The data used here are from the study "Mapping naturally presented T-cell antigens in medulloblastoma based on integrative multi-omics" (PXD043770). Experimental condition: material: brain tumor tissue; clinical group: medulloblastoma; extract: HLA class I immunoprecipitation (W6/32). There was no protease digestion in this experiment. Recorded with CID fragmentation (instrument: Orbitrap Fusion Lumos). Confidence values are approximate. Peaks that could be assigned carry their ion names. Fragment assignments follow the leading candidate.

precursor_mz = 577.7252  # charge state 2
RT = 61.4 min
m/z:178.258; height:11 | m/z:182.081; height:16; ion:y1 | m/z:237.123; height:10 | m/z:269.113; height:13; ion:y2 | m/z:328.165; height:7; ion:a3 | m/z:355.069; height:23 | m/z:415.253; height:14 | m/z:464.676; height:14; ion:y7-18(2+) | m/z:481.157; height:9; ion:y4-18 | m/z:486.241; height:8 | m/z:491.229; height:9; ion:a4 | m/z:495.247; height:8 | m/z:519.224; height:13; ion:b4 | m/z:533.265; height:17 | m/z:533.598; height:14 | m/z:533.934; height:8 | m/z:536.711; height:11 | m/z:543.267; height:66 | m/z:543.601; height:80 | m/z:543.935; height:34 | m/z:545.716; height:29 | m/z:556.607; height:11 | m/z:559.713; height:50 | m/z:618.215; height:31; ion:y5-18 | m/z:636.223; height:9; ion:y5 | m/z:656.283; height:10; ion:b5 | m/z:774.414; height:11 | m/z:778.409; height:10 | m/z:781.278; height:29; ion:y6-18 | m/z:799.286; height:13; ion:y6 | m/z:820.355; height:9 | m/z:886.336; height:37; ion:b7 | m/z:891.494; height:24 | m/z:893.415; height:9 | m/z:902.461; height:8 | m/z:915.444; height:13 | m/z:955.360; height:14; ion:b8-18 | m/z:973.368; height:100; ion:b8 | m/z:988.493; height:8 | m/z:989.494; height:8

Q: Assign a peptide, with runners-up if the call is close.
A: (-17.03)-QPFYHDDSY (firm, 99%)

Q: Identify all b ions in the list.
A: b4, b5, b7 and b8.

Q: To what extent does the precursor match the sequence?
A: m/z (calc) = 577.7249; error = +0.5 ppm.

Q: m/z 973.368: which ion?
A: That's b8 at m/z 973.368, in other words the first 8 residues (QPFYHDDS), charge 1+.

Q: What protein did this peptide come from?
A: Transcription factor JunB (JUNB, P17275), residues 7 to 15.